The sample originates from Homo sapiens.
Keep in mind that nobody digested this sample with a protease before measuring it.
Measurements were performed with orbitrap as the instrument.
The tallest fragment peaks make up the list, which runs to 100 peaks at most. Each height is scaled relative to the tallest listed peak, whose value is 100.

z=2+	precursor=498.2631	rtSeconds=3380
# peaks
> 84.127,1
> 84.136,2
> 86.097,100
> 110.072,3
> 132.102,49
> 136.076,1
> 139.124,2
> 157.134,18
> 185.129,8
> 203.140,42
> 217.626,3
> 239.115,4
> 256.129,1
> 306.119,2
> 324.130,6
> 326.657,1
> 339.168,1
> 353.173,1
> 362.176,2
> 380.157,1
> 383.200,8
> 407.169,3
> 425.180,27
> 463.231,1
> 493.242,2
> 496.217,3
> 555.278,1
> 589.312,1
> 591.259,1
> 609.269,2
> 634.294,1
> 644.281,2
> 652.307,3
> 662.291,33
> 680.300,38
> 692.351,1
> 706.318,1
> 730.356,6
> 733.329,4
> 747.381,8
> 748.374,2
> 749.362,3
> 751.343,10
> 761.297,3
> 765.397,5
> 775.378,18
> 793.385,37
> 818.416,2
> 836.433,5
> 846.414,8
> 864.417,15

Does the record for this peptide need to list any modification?
None to report.

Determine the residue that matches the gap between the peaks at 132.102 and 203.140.
Here the gap is 71.038, a match for alanine (A) with its residue mass of 71.037.

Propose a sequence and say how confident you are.
GEHTPSALAI - 0.99

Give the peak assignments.
86.10 (imm(L/I)), 110.07 (imm(H)), 132.10 (y1), 185.13 (y2-H2O), 203.14 (y2), 239.12 (int. HT), 256.13 (int. PSA), 306.12 (b3-H2O), 324.13 (b3), 407.17 (b4-H2O), 425.18 (b4), 591.26 (b6-H2O), 609.27 (b6), 652.31 (a7), 662.29 (b7-H2O), 680.30 (b7), 775.38 (b8-H2O), 793.39 (b8), 836.43 (a9), 846.41 (b9-H2O), 864.42 (b9)

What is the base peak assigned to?
That's imm(L/I) at m/z 86.097, in other words the immonium ion of leucine or isoleucine.

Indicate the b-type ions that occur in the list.
b3, b4, b6, b7, b8 and b9.

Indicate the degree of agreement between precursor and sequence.
m/z (calc) = 498.2615; error = +3.3 ppm.

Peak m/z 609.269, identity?
Peak at m/z 609.269, assigned b6: the first 6 residues (GEHTPS), charge 1+.